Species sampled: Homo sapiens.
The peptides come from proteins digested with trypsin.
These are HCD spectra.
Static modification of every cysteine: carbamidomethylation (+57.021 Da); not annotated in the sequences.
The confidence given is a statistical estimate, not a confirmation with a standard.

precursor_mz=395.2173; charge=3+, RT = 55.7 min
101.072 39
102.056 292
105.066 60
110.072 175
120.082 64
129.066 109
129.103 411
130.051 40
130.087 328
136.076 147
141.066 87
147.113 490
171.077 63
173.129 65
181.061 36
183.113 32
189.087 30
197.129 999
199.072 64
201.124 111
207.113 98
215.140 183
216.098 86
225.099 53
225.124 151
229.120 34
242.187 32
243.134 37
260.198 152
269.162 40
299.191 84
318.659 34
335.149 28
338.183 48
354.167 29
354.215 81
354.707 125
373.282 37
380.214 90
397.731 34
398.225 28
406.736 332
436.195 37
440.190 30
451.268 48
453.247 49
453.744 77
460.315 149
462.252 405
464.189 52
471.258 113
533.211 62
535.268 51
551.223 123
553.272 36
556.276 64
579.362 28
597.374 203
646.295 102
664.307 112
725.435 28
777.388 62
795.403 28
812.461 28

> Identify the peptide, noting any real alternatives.
1) ELESQHSILK (confidence 99%)

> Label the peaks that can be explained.
imm(Q) 101.072 | a1 102.056 | imm(H) 110.072 | y1-H2O 129.103 | y1-NH3 130.087 | y1 147.113 | internal SI-CO 173.129 | internal SI-H2O 183.113 | internal SI 201.124 | a2 215.140 | internal SQ 216.098 | internal HS 225.099 | b2-H2O 225.124 | y2-H2O 242.187 | b2 243.134 | y2 260.198 | y5++ 299.191 | internal HSI 338.183 | b3-H2O 354.167 | y6-H2O++ 354.215 | y6-NH3++ 354.707 | y3 373.282 | y7-H2O++ 397.731 | y7-NH3++ 398.225 | y7++ 406.736 | internal SQHS 440.190 | internal HSIL 451.268 | y4 460.315 | y8-H2O++ 462.252 | y8++ 471.258 | y5-H2O 579.362 | y5 597.374 | y6 725.435 | y7 812.461

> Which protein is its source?
GRIP and coiled-coil domain-containing protein 2 (GCC2, Q8IWJ2), residues 343 to 352.

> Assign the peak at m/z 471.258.
The annotation at m/z 471.258 is y8++, which stands for the last 8 residues (ESQHSILK), charge 2+.

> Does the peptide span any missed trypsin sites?
None.